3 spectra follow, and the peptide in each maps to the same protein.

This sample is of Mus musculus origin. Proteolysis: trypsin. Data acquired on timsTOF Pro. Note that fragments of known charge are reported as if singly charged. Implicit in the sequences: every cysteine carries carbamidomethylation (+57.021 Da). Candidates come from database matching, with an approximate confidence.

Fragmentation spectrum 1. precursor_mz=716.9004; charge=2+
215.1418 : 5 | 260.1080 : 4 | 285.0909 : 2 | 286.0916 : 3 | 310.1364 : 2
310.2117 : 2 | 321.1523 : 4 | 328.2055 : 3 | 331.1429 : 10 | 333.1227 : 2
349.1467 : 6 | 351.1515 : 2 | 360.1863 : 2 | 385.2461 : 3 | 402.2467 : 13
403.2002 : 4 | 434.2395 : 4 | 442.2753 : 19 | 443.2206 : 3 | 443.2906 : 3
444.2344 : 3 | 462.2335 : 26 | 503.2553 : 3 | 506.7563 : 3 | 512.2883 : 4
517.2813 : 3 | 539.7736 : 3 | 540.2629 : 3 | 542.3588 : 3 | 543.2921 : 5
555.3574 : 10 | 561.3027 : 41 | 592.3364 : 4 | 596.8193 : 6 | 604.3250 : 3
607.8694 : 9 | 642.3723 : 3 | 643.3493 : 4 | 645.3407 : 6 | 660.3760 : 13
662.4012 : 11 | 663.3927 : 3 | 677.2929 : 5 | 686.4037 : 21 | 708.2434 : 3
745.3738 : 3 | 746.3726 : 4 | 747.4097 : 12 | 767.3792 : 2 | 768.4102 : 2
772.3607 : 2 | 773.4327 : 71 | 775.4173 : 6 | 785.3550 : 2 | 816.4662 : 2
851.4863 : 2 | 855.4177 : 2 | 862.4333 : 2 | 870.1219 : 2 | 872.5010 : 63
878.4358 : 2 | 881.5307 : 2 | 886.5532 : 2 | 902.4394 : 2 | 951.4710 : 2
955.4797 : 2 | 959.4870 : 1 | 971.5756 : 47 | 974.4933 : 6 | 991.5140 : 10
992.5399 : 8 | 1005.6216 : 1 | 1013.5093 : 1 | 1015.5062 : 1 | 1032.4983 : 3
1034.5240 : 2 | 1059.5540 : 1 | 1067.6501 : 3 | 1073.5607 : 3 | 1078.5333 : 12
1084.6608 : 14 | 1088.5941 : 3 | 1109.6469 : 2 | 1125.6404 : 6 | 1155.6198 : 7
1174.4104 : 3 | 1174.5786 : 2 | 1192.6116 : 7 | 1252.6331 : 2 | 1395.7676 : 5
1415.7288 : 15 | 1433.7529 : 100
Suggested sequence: NSFIVVSMLPAVR
Match probability: 0.99
What each peak is:
321.1523  a3
331.1429  b3-H2O
349.1467  b3
434.2395  a4
442.2753  y4
462.2335  b4
543.2921  b5-H2O
555.3574  y5
561.3027  b5
642.3723  b6-H2O
643.3493  b6-NH3
660.3760  b6
686.4037  y6
747.4097  b7
773.4327  y7
872.5010  y8
878.4358  b8
971.5756  y9
974.4933  b9-NH3
991.5140  b9
1084.6608  y10
1088.5941  b10

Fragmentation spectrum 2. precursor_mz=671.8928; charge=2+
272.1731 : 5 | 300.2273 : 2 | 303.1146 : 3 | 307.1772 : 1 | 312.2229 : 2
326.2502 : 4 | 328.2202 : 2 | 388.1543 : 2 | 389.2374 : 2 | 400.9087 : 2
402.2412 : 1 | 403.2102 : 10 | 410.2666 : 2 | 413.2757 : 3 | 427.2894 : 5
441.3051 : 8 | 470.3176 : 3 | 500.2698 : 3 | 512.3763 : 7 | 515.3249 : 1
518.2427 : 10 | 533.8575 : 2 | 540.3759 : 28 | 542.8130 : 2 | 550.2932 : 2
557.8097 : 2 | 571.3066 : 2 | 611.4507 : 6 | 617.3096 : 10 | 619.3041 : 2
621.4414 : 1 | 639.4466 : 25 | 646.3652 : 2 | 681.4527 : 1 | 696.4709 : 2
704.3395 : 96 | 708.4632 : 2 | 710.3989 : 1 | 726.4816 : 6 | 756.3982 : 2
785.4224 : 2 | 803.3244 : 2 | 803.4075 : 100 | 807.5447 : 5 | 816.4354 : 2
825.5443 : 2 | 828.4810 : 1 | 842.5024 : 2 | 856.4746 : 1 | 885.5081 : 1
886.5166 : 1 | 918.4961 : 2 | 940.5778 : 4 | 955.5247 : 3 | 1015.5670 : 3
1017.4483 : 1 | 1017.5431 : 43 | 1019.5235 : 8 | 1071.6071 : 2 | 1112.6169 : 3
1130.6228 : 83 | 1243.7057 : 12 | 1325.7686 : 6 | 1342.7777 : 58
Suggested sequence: VLLK[hydroxyisobutyryl]VSVDMPR
Match probability: 0.90
What each peak is:
272.1731  y2
326.2502  b3
403.2102  y3
413.2757  b7²⁺
427.2894  int. LK[hydroxyisobutyryl]V
441.3051  int. LLK[hydroxyisobutyryl]
500.2698  y8-H2O²⁺
518.2427  y4
540.3759  b4
611.4507  a5
617.3096  y5
621.4414  b5-H2O
639.4466  b5
704.3395  y6
708.4632  b6-H2O
726.4816  b6
803.4075  y7
807.5447  b7-H2O
825.5443  b7
940.5778  b8
1017.5431  y8
1071.6071  b9
1112.6169  y9-H2O
1130.6228  y9
1243.7057  y10
1342.7777  precursor

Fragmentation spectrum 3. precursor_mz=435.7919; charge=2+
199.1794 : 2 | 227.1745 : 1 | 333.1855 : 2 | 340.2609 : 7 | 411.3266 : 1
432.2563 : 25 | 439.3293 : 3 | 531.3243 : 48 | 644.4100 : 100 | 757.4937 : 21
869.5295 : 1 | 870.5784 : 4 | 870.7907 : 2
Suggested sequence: LLLVVASR
Match probability: 0.98
What each peak is:
199.1794  a2
227.1745  b2
333.1855  y3
340.2609  b3
432.2563  y4
439.3293  b4
531.3243  y5
644.4100  y6
757.4937  y7
870.5784  precursor

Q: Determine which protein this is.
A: Low-density lipoprotein receptor-related protein 2 (Lrp2, A2ARV4).